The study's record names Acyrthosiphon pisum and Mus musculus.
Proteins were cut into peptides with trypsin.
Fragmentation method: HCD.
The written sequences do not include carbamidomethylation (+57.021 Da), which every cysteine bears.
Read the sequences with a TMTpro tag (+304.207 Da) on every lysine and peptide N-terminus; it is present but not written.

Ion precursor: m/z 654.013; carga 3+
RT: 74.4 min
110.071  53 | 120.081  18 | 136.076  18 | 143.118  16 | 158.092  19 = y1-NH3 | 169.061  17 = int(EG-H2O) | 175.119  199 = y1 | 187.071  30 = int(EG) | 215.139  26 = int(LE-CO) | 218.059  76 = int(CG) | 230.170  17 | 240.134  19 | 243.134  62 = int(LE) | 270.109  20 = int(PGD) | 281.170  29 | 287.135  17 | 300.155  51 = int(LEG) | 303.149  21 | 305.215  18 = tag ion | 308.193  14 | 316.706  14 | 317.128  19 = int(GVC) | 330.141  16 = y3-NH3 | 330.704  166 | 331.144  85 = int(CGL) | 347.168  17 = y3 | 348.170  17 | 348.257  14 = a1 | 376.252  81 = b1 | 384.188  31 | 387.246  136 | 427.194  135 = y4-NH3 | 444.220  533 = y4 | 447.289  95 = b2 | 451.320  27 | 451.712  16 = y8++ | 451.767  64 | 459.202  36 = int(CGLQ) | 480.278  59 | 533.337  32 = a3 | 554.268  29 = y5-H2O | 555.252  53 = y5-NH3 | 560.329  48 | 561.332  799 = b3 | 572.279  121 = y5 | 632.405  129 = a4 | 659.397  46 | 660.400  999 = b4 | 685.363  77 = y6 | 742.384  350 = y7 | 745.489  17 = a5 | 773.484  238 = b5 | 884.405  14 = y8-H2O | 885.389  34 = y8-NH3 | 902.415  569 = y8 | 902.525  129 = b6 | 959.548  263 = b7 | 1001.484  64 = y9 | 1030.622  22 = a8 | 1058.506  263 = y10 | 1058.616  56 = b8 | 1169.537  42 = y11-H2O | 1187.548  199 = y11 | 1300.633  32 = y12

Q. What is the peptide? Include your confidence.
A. AANVLEGVCGLQPGDR (near certain, 99%)

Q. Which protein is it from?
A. Acyl-coenzyme A synthetase ACSM5, mitochondrial (Acsm5, Q8BGA8, Mus musculus), residues 101 to 116.

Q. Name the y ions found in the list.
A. y1, y3, y4, y5, y6, y7, y8, y9, y10, y11 and y12.

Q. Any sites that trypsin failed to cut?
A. Zero missed sites.

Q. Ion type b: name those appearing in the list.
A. b1, b2, b3, b4, b5, b6, b7 and b8.